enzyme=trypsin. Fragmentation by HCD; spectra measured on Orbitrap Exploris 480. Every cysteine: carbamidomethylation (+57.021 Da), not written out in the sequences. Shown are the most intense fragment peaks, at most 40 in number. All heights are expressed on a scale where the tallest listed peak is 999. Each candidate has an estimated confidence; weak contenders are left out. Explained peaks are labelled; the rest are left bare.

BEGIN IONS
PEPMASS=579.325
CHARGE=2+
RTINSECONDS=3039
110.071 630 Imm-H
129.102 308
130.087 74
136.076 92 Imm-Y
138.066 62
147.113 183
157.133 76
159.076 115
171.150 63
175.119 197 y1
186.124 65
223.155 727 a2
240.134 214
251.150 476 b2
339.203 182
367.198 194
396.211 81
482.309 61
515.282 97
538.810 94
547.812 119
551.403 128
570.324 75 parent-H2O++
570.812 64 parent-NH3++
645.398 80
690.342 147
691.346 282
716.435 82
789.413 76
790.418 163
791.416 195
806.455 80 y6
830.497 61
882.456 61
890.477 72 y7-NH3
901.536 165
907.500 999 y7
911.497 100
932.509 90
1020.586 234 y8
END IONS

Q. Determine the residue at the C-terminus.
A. Arginine (R)

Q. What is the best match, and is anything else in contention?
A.
1) HITQNIYLR [99%]

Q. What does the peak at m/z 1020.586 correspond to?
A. m/z 1020.586, ion y8, the last 8 residues (ITQNIYLR), charge 1+.

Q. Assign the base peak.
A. Assignment for m/z 907.500: y7, i.e. the last 7 residues (TQNIYLR), charge 1+.